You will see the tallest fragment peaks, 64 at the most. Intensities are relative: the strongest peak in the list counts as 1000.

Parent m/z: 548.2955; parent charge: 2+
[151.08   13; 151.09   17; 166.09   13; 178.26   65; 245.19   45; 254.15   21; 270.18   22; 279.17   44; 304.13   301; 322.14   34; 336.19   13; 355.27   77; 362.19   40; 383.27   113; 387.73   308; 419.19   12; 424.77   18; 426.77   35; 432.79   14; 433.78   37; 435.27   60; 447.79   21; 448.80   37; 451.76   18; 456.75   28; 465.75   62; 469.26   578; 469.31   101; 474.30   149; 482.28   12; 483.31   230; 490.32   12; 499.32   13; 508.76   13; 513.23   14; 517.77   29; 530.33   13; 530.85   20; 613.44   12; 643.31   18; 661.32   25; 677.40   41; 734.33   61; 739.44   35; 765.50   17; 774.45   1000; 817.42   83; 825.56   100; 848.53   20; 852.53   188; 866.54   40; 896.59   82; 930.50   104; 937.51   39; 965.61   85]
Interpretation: ASYPELRLF
ID confidence: 0.99
Mods: none
Theoretical neutral mass: 1094.5760 Da
Mass error: +0.4 ppm
Backbone bonds with an ion: 6 of 8
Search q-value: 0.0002
Organism: Homo sapiens
Marked peaks:
[151.08   13 <?>; 151.09   17 <?>; 166.09   13 <y1>; 178.26   65 <?>; 245.19   45 <?>; 254.15   21 <?>; 270.18   22 <?>; 279.17   44 <y2>; 304.13   301 <b3-H2O>; 322.14   34 <b3>; 336.19   13 <?>; 355.27   77 <?>; 362.19   40 <?>; 383.27   113 <?>; 387.73   308 <y6++>; 419.19   12 <b4>; 424.77   18 <?>; 426.77   35 <?>; 432.79   14 <?>; 433.78   37 <?>; 435.27   60 <y3>; 447.79   21 <?>; 448.80   37 <?>; 451.76   18 <?>; 456.75   28 <b8-H2O++>; 465.75   62 <b8++>; 469.26   578 <y7++>; 469.31   101 <?>; 474.30   149 <?>; 482.28   12 <?>; 483.31   230 <?>; 490.32   12 <?>; 499.32   13 <?>; 508.76   13 <?>; 513.23   14 <?>; 517.77   29 <?>; 530.33   13 <?>; 530.85   20 <?>; 613.44   12 <?>; 643.31   18 <b6-H2O>; 661.32   25 <b6>; 677.40   41 <y5>; 734.33   61 <?>; 739.44   35 <?>; 765.50   17 <?>; 774.45   1000 <y6>; 817.42   83 <b7>; 825.56   100 <?>; 848.53   20 <?>; 852.53   188 <?>; 866.54   40 <?>; 896.59   82 <?>; 930.50   104 <b8>; 937.51   39 <y7>; 965.61   85 <?>]

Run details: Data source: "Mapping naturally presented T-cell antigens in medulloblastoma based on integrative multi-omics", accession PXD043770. The sample was sourced from Homo sapiens. Sample details: material: brain tumor tissue; clinical group: medulloblastoma; extract: HLA class I immunoprecipitation (W6/32). The samples were not digested with a protease. For these measurements the instrument was Orbitrap Fusion Lumos and fragmentation was done by CID.